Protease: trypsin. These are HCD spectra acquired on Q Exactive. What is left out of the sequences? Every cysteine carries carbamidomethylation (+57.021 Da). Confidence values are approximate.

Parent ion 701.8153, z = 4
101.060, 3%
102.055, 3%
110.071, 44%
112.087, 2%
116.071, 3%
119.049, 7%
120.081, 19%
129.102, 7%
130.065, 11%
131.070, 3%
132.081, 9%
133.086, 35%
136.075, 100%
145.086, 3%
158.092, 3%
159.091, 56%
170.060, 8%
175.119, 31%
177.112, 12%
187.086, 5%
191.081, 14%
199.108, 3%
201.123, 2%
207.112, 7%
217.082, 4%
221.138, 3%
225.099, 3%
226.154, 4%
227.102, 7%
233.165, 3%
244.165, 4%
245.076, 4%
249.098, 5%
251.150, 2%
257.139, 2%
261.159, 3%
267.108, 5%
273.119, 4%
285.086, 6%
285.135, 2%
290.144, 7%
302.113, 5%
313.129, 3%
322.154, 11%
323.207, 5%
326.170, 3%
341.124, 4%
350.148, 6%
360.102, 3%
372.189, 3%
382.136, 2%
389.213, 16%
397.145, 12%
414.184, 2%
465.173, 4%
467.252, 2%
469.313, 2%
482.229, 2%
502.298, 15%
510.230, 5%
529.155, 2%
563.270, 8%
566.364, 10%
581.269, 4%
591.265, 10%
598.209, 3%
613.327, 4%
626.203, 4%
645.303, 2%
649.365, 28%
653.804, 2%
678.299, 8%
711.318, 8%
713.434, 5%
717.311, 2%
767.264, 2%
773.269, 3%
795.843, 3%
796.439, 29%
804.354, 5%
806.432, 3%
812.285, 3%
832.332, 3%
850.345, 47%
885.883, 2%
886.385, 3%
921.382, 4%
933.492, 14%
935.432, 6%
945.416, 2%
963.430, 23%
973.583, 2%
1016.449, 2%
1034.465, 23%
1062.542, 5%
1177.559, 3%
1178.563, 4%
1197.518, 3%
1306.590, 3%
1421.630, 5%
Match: D(-h2o)GWLHSGDIAYWDEDEHFFIVDR
Match probability: 0.45
Alternatives: D(-h2o)GWLHSGDLAYWDEDEHFFIVDR (prob. 0.45)
The sequence fits with Ile and with Leu.
Measured neutral mass: 2803.232 Da
Interpreted peaks (top candidate): immonium E at 102.06, immonium H at 110.07, immonium R-NH3 at 112.09, immonium F at 120.08, immonium Y at 136.08, y1-NH3 at 158.09, immonium W at 159.09, y1 at 175.12, internal-DE-CO at 217.08, internal-HS at 225.10, internal-FI-CO at 233.17, internal-DE at 245.08, internal-EH-H2O at 249.10, internal-LH at 251.15, internal-HF-CO at 257.14, internal-FI at 261.16, internal-EH at 267.11, y2-NH3 at 273.12, internal-HF at 285.14, y2 at 290.14, internal-WD at 302.11, a3 at 313.13, internal-YW-CO at 322.15, b3 at 341.12, internal-YW at 350.15, internal-DED at 360.10, y3-NH3 at 372.19, internal-DEH at 382.14, y3 at 389.21, internal-HSGD at 397.15, internal-YWD at 465.17, y7(2+) at 467.25, y4 at 502.30, a5 at 563.27, b5 at 591.27, y5 at 649.37, y10(2+) at 653.80, b6 at 678.30, y11(2+) at 711.32, b7-H2O at 717.31, y12-NH3(2+) at 795.84, y6 at 796.44, y12(2+) at 804.35, b8-H2O at 832.33, b8 at 850.35, y13(2+) at 885.88, y13(2+) M+1 at 886.39, y7 at 933.49, a9 at 935.43, b9-H2O at 945.42, b9 at 963.43, b10-H2O at 1016.45, b10 at 1034.47, y8 at 1062.54, y9 at 1177.56, y9 M+1 at 1178.56, b11 at 1197.52, y11 at 1421.63